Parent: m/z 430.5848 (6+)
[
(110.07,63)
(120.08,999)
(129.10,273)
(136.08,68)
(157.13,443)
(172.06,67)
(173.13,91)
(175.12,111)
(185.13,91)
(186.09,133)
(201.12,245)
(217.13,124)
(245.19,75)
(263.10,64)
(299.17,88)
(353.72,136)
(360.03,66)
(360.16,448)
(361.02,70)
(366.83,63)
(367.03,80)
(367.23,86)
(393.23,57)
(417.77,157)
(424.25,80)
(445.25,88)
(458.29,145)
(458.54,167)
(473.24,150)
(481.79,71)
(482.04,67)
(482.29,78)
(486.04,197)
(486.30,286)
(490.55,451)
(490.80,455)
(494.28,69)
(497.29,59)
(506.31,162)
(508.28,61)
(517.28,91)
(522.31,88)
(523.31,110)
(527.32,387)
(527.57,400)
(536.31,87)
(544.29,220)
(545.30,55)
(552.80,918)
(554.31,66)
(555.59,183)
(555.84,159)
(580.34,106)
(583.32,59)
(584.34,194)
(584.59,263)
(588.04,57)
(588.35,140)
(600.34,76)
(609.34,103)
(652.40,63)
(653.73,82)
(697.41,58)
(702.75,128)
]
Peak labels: y1 +R = 175.12, y5++ = 353.72, y6++ +K = 417.77, y9++ +NNI = 588.35, y10++ +K = 652.40, y15+++ = 653.73, y16+++ +F = 702.75, b3 +PFD = 360.16, b4 +L = 473.24, a2 = 217.13, a4 = 445.25, immonium F = 120.08, immonium Y = 136.08
Putative IDs:
- PFDLFENRKKKNNIKLYVRR	highly likely
Molecular formula: C118H192N36O29 | Error: -0.2 ppm | Intensity explained: 25% | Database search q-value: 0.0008 | Species: Homo sapiens | Neutral mass: 2577.465 Da

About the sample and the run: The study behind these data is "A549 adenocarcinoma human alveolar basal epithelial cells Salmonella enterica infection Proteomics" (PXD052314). Species in the dataset: Escherichia coli and Homo sapiens. Recorded for this sample: strain: A549; material: cells. The workflow contained no protease digestion step. Note that the data were acquired on Orbitrap Exploris 480 with HCD fragmentation.